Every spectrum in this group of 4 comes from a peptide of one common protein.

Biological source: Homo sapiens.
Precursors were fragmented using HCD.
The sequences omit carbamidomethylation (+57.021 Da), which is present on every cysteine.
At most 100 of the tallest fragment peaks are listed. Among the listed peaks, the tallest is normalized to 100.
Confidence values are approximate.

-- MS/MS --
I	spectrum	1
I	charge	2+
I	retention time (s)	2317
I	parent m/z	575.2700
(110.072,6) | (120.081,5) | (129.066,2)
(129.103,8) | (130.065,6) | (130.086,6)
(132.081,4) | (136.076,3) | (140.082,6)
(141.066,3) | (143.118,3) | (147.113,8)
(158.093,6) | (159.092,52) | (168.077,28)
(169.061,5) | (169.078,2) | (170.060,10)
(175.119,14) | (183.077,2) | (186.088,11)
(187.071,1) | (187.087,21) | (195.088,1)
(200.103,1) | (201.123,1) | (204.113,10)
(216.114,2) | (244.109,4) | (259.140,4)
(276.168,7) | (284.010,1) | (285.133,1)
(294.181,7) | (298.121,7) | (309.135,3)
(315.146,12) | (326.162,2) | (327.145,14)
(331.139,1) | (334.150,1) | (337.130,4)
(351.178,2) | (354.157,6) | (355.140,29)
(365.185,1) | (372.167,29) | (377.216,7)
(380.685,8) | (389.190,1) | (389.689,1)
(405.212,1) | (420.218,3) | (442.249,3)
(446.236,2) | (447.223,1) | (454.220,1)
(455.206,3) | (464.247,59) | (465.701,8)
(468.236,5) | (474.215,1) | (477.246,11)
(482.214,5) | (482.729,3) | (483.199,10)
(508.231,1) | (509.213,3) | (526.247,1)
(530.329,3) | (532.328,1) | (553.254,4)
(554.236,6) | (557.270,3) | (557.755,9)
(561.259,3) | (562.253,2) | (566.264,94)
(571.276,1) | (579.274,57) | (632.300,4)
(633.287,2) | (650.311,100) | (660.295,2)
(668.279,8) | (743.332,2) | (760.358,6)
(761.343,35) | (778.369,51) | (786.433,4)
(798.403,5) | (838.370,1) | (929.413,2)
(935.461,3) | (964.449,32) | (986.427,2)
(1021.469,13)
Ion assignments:
- 175.119: y1+
- 276.168: y2+
- 377.216: y3+
- 464.247: y4+
- 579.274: y5+
- 650.311: y6+
- 778.369: y7+
- 389.689: y7++
- 964.449: y8+
- 482.729: y8++
- 1021.469: y9+
- 186.088: b2+
- 372.167: b3+
- 259.140: y2-NH3+
- 446.236: y4-H2O+
- 447.223: y4-NH3+
- 561.259: y5-H2O+
- 562.253: y5-NH3+
- 632.300: y6-H2O+
- 633.287: y6-NH3+
- 760.358: y7-H2O+
- 761.343: y7-NH3+
- 380.685: y7-H2O++
- 474.215: y8-NH3++
- 168.077: b2-H2O+
- 169.061: b2-NH3+
- 354.157: b3-H2O+
- 355.140: b3-NH3+
- 482.214: b4-H2O+
- 483.199: b4-NH3+
- 553.254: b5-H2O+
- 554.236: b5-NH3+
- 668.279: b6-H2O+
- 158.093: a2+
- 566.264: parent-H2O++
- 187.071: AD internal
- 200.103: QA internal
- 216.114: GW-CO internal
- 244.109: GW internal
- 315.146: WQ internal
- 159.092: imm W
Peptide call: QGWQADSTTR (0.99)

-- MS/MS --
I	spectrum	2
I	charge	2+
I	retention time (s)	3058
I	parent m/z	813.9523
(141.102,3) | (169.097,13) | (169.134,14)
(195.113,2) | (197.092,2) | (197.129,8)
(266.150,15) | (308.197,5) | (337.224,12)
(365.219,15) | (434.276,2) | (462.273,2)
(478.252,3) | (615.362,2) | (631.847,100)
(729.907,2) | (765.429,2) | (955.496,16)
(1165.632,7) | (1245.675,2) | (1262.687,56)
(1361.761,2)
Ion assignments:
- 615.362: y5+
- 955.496: y8+
- 478.252: y8++
- 1165.632: y10+
- 1262.687: y11+
- 631.847: y11++
- 1361.761: y12+
- 729.907: y13++
- 765.429: y14++
- 169.097: b2+
- 266.150: b3+
- 365.219: b4+
- 462.273: b5+
- 141.102: a2+
- 337.224: a4+
- 434.276: a5+
- 169.134: PV-CO internal
- 195.113: PP internal
- 197.129: PV internal
- 308.197: PPI internal
Peptide call: PAPVPPIPNEQQLAR (0.99)

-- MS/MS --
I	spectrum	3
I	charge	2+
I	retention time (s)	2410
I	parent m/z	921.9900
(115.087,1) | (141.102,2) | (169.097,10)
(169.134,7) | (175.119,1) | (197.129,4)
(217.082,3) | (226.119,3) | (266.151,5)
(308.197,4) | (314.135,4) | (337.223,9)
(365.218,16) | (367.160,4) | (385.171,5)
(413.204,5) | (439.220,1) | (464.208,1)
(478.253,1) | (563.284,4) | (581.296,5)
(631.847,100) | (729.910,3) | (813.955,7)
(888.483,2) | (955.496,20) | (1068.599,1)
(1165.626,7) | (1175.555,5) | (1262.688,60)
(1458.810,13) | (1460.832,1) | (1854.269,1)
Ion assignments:
- 175.119: y1+
- 955.496: y8+
- 478.253: y8++
- 1165.626: y10+
- 1262.688: y11+
- 631.847: y11++
- 1458.810: y13+
- 729.910: y13++
- 813.955: y15++
- 217.082: b2+
- 314.135: b3+
- 385.171: b4+
- 581.296: b6+
- 888.483: b9+
- 367.160: b4-H2O+
- 563.284: b6-H2O+
- 141.102: PA-CO internal
- 169.097: PA internal
- 169.134: PV-CO internal
- 197.129: PV internal
- 266.151: PAP internal
- 308.197: PPI internal
- 365.218: PAPV internal
Peptide call: SEPAPVPPIPNEQQLAR (0.99)

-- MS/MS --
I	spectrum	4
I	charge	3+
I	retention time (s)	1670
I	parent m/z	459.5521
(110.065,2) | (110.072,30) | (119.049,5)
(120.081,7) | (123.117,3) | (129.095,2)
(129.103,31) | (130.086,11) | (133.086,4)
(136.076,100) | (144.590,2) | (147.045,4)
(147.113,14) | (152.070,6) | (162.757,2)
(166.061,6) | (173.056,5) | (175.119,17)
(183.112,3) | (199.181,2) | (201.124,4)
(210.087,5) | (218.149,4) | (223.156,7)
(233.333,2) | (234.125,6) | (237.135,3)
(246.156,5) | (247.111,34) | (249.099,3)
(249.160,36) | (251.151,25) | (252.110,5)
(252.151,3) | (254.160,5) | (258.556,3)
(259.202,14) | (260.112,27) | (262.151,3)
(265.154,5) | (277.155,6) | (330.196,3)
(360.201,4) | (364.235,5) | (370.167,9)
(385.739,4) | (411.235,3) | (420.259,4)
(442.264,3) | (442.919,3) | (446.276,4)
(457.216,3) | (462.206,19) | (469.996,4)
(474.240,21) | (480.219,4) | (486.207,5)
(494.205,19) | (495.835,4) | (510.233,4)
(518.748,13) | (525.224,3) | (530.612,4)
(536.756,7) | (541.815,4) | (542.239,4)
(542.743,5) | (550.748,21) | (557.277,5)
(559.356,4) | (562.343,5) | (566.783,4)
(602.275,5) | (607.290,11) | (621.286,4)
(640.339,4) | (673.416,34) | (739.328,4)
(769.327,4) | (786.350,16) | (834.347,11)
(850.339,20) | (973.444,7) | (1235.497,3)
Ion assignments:
- 175.119: y1+
- 246.156: y2+
- 360.201: y3+
- 474.240: y4+
- 621.286: y5+
- 850.339: y7+
- 494.205: y8++
- 550.748: y9++
- 607.290: y10++
- 277.155: b2+
- 457.216: y4-NH3+
- 557.277: y5-CH4SO+
- 786.350: y7-CH4SO+
- 462.206: y8-CH4SO++
- 518.748: y9-CH4SO++
- 542.239: y9-NH3++
- 739.328: b6-NH3+
- 370.167: b6-NH3++
- 249.160: a2+
- 223.156: LH-CO internal
- 251.151: LH internal
- 252.110: HN internal
- 364.235: LLH internal
- 480.219: LHND internal
- 110.072: imm H
- 136.076: imm Y
- 542.743: y9-NH3++ isotope
Peptide call: YLLHNDM(ox)NNAR (0.99)

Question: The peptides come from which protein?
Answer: COP9 signalosome complex subunit 8 (COPS8, Q99627).

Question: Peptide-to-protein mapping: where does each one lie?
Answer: YLLHNDMNNAR (44-54), QGWQADSTTR (151-160), SEPAPVPPIPNEQQLAR (183-199), PAPVPPIPNEQQLAR (185-199).

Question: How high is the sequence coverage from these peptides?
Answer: 38 of 209 residues; coverage 18%.